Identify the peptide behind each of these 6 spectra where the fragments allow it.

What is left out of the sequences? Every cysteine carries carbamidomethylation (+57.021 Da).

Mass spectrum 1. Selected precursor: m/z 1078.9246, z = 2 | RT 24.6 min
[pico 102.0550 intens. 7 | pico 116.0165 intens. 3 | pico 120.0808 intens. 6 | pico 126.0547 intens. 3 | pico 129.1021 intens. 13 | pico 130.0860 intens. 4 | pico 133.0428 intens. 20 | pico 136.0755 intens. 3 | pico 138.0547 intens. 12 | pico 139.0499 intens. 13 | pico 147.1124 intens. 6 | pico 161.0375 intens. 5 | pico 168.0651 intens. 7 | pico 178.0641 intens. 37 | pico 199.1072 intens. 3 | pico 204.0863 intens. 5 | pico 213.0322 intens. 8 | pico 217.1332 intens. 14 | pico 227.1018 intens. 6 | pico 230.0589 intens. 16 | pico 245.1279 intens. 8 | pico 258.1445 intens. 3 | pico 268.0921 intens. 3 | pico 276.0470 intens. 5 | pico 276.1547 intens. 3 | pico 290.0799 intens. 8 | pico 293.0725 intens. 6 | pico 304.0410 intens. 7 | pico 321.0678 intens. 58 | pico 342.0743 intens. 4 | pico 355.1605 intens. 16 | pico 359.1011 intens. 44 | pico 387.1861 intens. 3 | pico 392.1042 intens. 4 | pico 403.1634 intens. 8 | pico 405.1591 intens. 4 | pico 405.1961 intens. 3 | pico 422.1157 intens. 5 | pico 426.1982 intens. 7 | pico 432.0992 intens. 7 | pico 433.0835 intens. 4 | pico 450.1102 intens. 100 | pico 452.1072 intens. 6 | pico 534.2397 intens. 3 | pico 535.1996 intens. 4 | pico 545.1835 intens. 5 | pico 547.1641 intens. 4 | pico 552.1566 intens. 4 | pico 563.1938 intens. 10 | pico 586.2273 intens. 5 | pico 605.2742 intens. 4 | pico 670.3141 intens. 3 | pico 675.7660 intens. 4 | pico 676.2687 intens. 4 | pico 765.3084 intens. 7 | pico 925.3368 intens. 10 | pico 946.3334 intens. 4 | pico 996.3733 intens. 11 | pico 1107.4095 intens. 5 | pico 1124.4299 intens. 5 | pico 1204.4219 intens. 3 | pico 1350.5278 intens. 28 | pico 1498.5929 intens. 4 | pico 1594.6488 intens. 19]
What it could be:
1) CCELPFPEQACCAEEEK - 99%
Calculated mass: 2155.8319 Da
Species: Equus caballus
Fragment assignments: 147.1124 (y1), 276.1547 (y2), 405.1961 (y3), 534.2397 (y4), 605.2742 (y5), 765.3084 (y6), 925.3368 (y7), 996.3733 (y8), 1124.4299 (y9), 1350.5278 (y11), 675.7660 (y11^2+), 1594.6488 (y13), 321.0678 (b2), 450.1102 (b3), 563.1938 (b4), 129.1021 (y1-H2O), 130.0860 (y1-NH3), 258.1445 (y2-H2O), 387.1861 (y3-H2O), 1107.4095 (y9-NH3), 432.0992 (b3-H2O), 545.1835 (b4-H2O), 133.0428 (a1), 293.0725 (a2), 422.1157 (a3), 535.1996 (a4), 199.1072 (internal-PE-CO), 217.1332 (internal-PF-CO), 227.1018 (internal-PE), 245.1279 (internal-PF), 290.0799 (internal-CE), 355.1605 (internal-PEQ), 392.1042 (internal-ACC), 403.1634 (internal-CEL), 426.1982 (internal-PEQA), 586.2273 (internal-PEQAC), 670.3141 (internal-PFPEQA), 102.0550 (immonium E), 120.0808 (immonium F), 676.2687 (y11^2+ 13C)

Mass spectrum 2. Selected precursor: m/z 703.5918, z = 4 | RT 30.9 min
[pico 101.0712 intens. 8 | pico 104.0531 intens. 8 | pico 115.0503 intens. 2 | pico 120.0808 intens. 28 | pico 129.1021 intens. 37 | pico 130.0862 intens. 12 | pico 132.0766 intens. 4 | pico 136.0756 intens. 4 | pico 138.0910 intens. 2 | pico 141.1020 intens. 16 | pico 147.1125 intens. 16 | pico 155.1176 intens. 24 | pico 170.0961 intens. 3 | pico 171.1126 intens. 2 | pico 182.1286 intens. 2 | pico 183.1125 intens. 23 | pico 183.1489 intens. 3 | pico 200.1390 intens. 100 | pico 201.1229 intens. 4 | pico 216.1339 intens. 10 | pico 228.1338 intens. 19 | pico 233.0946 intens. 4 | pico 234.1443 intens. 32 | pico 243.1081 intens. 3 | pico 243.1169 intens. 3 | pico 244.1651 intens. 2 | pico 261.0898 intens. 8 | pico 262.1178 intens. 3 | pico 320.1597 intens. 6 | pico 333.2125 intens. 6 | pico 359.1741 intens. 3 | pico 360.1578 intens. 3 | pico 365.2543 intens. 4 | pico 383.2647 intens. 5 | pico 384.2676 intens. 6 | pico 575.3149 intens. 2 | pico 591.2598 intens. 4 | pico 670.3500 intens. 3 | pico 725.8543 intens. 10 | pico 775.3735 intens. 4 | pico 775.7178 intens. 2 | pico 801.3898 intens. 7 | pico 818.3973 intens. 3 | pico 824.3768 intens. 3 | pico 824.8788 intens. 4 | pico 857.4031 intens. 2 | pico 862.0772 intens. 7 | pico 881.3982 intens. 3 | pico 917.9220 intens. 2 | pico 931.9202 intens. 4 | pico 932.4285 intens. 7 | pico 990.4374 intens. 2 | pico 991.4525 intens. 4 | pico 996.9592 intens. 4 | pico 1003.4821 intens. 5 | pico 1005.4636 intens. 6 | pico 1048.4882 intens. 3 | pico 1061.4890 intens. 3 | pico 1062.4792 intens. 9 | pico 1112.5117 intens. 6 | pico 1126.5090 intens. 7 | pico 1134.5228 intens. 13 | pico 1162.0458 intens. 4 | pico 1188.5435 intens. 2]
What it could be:
1) NIMEVLRGDFADAGNRDNTFNQVSK - 90%
Calculated mass: 2810.3406 Da
Species: Equus caballus
Fragment assignments: 147.1125 (y1), 234.1443 (y2), 333.2125 (y3), 575.3149 (y5), 725.8543 (y13^2+), 818.3973 (y22^3+), 862.0772 (y23^3+), 228.1338 (b2), 359.1741 (b3), 129.1021 (y1-H2O), 130.0862 (y1-NH3), 216.1339 (y2-H2O), 200.1390 (a2), 233.0946 (internal-ME-CO), 243.1081 (internal-NQ), 261.0898 (internal-ME), 262.1178 (internal-FN), 360.1578 (internal-MEV), 101.0712 (immonium Q), 104.0531 (immonium M), 120.0808 (immonium F)

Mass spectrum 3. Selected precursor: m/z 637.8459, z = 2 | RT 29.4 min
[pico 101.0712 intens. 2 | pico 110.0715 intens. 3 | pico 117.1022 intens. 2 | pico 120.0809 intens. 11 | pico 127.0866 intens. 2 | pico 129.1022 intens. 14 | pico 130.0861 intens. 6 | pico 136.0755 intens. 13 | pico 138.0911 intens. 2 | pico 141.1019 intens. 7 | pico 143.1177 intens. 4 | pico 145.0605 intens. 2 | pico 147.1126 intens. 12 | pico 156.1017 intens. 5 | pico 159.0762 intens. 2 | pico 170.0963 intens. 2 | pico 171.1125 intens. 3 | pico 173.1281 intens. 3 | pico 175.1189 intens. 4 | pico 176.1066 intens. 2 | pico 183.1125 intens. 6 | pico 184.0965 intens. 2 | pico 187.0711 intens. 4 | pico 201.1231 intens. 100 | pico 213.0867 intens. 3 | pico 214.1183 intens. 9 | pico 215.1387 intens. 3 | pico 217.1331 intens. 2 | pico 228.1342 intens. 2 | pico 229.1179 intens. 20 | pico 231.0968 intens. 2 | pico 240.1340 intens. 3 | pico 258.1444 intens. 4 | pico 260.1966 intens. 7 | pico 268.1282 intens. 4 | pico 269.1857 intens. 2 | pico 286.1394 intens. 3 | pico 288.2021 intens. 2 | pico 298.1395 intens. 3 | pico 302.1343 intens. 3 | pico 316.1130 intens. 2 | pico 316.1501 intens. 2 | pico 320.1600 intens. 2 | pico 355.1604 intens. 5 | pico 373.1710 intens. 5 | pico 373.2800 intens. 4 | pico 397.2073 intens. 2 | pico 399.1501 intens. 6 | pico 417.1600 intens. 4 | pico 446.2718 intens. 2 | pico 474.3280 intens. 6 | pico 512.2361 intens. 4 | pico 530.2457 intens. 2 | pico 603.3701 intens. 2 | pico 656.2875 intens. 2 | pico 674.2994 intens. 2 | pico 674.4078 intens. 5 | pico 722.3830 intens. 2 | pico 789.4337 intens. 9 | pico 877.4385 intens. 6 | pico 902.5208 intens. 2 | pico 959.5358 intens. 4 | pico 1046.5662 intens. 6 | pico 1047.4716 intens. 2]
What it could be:
1) DLSGLDAETLLK - 99%
Calculated mass: 1273.6765 Da
Species: Equus caballus
Fragment assignments: 147.1126 (y1), 260.1966 (y2), 373.2800 (y3), 474.3280 (y4), 603.3701 (y5), 674.4078 (y6), 789.4337 (y7), 902.5208 (y8), 959.5358 (y9), 1046.5662 (y10), 229.1179 (b2), 316.1501 (b3), 373.1710 (b4), 129.1022 (y1-H2O), 130.0861 (y1-NH3), 298.1395 (b3-H2O), 355.1604 (b4-H2O), 201.1231 (a2), 143.1177 (internal-GL-CO), 145.0605 (internal-SG), 159.0762 (internal-DA-CO), 171.1125 (internal-GL), 187.0711 (internal-DA), 213.0867 (internal-ET-H2O), 215.1387 (internal-TL), 231.0968 (internal-ET), 240.1340 (internal-LSG-H2O), 258.1444 (internal-LSG), 286.1394 (internal-GLD), 302.1343 (internal-AET), 316.1130 (internal-DAE), 417.1600 (internal-DAET)

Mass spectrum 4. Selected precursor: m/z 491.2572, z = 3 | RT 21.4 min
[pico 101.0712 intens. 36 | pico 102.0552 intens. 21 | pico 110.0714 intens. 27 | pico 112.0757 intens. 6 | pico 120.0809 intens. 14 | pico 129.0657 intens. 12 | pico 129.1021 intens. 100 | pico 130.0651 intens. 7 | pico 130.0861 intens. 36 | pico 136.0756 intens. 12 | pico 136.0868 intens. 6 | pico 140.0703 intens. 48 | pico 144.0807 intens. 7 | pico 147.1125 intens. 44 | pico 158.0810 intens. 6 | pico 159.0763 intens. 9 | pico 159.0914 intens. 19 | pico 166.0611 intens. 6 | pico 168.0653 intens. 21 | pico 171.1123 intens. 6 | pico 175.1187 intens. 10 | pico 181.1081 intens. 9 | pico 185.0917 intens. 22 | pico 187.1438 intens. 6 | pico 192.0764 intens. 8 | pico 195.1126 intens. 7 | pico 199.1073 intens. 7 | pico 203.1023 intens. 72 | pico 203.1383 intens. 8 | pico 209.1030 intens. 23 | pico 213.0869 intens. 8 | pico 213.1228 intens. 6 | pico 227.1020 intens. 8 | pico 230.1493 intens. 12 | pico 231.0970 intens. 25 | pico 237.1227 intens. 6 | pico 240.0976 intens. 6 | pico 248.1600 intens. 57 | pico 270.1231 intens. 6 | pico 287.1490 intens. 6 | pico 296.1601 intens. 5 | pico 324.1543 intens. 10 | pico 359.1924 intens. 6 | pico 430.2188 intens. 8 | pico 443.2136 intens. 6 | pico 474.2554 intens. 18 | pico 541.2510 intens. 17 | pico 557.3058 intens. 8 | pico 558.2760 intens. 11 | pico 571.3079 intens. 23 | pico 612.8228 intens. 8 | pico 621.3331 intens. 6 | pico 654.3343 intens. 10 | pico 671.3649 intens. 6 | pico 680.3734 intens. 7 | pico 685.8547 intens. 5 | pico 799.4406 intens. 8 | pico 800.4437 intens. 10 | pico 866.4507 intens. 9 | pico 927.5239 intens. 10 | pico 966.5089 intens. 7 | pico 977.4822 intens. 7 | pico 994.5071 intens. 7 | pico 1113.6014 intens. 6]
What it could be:
1) TEQWSRLPPETK - 99%
Calculated mass: 1470.7467 Da
Species: Equus caballus
Fragment assignments: 147.1125 (y1), 248.1600 (y2), 474.2554 (y4), 571.3079 (y5), 927.5239 (y8), 1113.6014 (y9), 557.3058 (y9^2+), 621.3331 (y10^2+), 685.8547 (y11^2+), 231.0970 (b2), 129.1021 (y1-H2O), 130.0861 (y1-NH3), 230.1493 (y2-H2O), 359.1924 (y3-H2O), 612.8228 (y10-NH3^2+), 213.0869 (b2-H2O), 203.1023 (a2), 324.1543 (internal-PPE), 430.2188 (internal-WSR), 558.2760 (internal-QWSR), 101.0712 (immonium Q), 102.0552 (immonium E), 159.0914 (immonium W)

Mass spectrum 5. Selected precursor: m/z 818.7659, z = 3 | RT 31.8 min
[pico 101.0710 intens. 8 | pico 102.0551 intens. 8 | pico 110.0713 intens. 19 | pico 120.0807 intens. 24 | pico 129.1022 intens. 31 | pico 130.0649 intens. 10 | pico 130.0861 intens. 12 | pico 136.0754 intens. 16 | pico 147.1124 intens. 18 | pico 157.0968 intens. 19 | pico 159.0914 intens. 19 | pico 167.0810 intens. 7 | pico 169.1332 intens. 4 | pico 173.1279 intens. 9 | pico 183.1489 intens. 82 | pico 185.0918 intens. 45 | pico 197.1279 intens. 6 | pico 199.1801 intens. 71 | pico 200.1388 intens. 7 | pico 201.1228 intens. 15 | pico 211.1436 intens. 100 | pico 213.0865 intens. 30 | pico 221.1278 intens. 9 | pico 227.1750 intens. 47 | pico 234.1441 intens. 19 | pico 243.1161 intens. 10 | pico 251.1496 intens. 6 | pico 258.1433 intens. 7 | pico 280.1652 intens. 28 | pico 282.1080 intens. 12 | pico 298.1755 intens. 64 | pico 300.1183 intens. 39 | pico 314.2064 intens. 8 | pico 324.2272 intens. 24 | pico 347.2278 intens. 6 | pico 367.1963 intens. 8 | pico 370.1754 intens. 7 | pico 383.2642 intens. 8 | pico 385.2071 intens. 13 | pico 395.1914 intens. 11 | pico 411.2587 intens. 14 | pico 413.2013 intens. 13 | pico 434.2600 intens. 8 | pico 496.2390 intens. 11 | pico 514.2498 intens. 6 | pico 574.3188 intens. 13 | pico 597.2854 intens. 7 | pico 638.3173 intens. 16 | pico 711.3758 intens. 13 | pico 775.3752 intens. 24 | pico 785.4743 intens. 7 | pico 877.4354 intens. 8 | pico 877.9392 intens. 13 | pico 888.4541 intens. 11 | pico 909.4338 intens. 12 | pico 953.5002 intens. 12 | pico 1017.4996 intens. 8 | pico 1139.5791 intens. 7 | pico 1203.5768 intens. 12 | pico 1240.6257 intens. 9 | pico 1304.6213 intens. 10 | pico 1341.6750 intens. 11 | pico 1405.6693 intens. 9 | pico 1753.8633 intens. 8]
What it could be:
1) LLSPLLPDSLTTWEIHGM[+15.9949]SLSK - 99%
Calculated mass: 2453.2876 Da
Species: Equus caballus
Fragment assignments: 147.1124 (y1), 234.1441 (y2), 347.2278 (y3), 434.2600 (y4), 638.3173 (y6), 775.3752 (y7), 888.4541 (y8), 1017.4996 (y9), 1203.5768 (y10), 1304.6213 (y11), 1405.6693 (y12), 909.4338 (y16^2+), 227.1750 (b2), 314.2064 (b3), 411.2587 (b4), 129.1022 (y1-H2O), 130.0861 (y1-NH3), 574.3188 (y6-CH4SO), 711.3758 (y7-CH4SO), 953.5002 (y9-CH4SO), 1139.5791 (y10-CH4SO), 1240.6257 (y11-CH4SO), 1341.6750 (y12-CH4SO), 1753.8633 (y16-CH4SO), 877.4354 (y16-CH4SO^2+), 199.1801 (a2), 383.2642 (a4), 280.1652 (internal-LSP-H2O), 282.1080 (internal-PDS-H2O), 298.1755 (internal-LSP), 300.1183 (internal-PDS), 324.2272 (internal-PLL), 413.2013 (internal-LPDS), 514.2498 (internal-PDSLT), 102.0551 (immonium E), 110.0713 (immonium H), 159.0914 (immonium W), 877.9392 (y16-CH4SO^2+ 13C)

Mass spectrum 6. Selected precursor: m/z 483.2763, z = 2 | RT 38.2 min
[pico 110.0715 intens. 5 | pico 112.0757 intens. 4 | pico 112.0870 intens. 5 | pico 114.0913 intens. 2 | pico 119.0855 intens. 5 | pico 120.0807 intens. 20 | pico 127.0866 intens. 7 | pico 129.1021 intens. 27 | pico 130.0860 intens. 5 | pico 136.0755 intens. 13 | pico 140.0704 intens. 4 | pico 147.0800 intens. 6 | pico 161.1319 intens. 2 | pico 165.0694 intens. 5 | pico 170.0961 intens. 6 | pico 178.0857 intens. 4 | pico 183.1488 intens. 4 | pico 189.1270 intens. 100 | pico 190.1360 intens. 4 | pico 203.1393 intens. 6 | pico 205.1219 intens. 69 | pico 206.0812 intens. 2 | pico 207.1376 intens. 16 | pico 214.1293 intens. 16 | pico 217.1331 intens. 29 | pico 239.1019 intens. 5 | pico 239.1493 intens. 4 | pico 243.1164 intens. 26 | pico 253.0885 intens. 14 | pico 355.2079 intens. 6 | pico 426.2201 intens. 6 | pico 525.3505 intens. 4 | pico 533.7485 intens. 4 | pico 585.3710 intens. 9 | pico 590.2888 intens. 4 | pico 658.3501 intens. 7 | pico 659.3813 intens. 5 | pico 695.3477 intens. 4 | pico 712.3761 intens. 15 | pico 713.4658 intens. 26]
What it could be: no reliable match

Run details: Sample organism: Equus caballus. The protease used was trypsin. The measurements were made on Q Exactive.